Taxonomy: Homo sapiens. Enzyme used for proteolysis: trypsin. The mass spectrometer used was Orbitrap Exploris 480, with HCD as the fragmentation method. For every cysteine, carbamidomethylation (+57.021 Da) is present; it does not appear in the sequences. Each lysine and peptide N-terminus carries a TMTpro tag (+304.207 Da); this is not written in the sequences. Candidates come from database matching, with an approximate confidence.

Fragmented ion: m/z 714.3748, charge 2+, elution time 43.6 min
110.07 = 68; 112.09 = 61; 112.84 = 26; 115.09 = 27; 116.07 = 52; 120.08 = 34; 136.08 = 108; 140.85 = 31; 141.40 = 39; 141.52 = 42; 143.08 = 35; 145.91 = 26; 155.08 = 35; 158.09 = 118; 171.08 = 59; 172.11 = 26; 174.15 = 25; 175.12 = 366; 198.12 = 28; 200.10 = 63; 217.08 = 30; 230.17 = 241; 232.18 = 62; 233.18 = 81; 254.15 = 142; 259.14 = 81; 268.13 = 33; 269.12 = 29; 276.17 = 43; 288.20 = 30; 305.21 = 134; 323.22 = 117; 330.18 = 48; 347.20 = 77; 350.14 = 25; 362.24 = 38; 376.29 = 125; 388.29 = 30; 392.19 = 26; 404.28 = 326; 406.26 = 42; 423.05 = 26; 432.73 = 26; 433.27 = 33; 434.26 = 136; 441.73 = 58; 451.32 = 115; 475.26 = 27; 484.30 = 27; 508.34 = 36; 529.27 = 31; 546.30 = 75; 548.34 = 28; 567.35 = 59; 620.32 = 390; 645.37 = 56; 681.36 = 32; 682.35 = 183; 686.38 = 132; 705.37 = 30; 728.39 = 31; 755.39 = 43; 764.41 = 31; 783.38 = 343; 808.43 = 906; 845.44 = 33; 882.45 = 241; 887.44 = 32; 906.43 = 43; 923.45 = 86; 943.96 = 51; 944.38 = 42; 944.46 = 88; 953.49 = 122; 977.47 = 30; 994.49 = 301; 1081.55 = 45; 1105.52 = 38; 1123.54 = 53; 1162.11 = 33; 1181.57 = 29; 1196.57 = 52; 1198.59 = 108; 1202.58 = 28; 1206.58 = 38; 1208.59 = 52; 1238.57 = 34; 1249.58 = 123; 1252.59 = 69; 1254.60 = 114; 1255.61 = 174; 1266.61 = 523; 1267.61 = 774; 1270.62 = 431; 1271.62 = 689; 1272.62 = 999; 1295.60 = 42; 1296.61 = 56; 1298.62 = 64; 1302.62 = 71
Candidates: {"EADYVAQATR": "99%"}
Mods: only the fixed ones; Chemical formula: C55[13C]7H99N15[15N]2O21; Calculated mass: 1426.7377 Da; Matched intensity: 35%; Bonds covered: 9 of 9; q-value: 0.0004; Source protein: Heme-binding protein 1 (HEBP1, Q9NRV9); Location: 141-150
What each peak is:
808.43: y7
620.32: b3
175.12: y1
783.38: b4
994.49: y9
882.45: b5
434.26: b1
305.21: cleaved tag
953.49: b6
158.09: y1-NH3
136.08: imm. Y
923.45: y8
259.14: y2-NH3
347.20: y3
546.30: y5
112.09: imm. R-NH3
645.37: y6
330.18: y3-NH3
1081.55: b7
906.43: y8-NH3
755.39: a4
276.17: y2
406.26: a1
529.27: y5-NH3
977.47: y9-NH3
705.37: prec-H2O^2
475.26: y4
350.14: int ADY